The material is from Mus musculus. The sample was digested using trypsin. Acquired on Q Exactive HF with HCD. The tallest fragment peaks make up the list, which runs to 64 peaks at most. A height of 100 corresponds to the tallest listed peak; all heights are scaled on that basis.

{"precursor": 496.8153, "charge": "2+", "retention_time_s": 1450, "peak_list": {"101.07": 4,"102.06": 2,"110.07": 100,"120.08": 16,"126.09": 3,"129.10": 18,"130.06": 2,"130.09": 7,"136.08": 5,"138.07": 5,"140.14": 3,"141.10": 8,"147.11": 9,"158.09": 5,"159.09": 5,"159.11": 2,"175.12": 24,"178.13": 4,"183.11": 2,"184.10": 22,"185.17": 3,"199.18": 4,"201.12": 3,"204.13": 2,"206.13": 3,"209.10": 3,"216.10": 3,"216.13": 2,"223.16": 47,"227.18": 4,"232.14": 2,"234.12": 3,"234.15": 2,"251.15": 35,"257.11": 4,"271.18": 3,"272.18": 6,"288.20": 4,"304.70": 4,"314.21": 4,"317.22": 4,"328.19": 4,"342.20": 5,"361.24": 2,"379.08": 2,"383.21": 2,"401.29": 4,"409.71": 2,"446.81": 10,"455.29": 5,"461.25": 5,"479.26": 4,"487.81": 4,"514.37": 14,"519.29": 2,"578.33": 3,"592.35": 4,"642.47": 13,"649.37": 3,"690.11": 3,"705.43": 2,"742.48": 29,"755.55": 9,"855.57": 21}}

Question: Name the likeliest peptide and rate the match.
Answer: HLK[Succinyl]LLLR
Confidence in the match: very strong, 98%

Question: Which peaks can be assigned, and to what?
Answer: immonium H at 110.07 | a2 at 223.16 | b2 at 251.15 | y5 at 742.48 | y1 at 175.12 | y6 at 855.57 | y4 at 514.37 | internal LK[Succinyl]L at 455.29 | internal LK[Succinyl] at 342.20 | b3-H2O at 461.25 | y1-NH3 at 158.09 | y3 at 401.29 | internal LK[Succinyl]-CO at 314.21 | internal LL-CO at 199.18 | internal LL at 227.18 | y2 at 288.20 | precursor-H2O++ at 487.81 | b3 at 479.26 | b4 at 592.35 | y2-NH3 at 271.18 | b5 at 705.43

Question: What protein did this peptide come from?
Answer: NLR family member X1 (Nlrx1, Q3TL44), residues 932 to 938 (other genes whose proteins hold it: 2).

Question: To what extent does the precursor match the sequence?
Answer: Calculation gives m/z 496.8162, hence an error of -1.8 ppm.